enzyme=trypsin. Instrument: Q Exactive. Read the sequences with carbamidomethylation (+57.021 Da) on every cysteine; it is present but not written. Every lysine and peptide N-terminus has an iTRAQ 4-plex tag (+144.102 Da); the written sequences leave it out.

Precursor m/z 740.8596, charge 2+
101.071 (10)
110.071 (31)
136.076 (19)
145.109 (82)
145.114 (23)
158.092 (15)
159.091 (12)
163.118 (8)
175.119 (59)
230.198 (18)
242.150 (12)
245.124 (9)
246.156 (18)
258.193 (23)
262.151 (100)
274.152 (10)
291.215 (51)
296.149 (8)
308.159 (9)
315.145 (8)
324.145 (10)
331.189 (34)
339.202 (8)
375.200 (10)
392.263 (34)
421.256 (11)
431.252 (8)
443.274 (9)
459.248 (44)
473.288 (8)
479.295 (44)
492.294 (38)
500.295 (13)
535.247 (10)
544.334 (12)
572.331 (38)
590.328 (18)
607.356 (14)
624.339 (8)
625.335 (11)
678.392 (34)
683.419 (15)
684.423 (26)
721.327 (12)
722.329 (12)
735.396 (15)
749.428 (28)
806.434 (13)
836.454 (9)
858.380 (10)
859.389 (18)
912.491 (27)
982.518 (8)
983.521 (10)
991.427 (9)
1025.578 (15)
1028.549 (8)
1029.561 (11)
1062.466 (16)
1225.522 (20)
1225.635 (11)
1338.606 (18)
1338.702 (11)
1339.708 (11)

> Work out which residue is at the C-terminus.
That is arginine (R).

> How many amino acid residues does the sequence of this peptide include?
Its length is 11 residues.

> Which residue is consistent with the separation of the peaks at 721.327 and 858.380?
The interval measures 137.053 and matches histidine (H), residue mass 137.059.

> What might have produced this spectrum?
- IYAMHWGTDSR (confident)

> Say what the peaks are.
110.071 [imm(H)], 136.076 [imm(Y)], 145.109 [tag ion], 158.092 [y1-NH3+], 159.091 [imm(W)], 175.119 [y1+], 230.198 [a1+], 245.124 [y2-NH3+], 258.193 [b1+], 262.151 [y2+], 421.256 [b2+], 492.294 [b3+], 535.247 [y5+], 721.327 [y6+], 858.380 [y7+]

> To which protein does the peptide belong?
Guanine nucleotide-binding protein G(I)/G(S)/G(T) subunit beta-2 (Gnb2, P62880), residues 58 to 68; number of other genes with the same peptide: 1.

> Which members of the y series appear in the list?
y1, y2, y5, y6 and y7.

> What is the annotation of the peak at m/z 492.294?
For m/z 492.294, the assignment is b3+: the first 3 residues (IYA), charge 1+.

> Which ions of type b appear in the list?
b1, b2 and b3.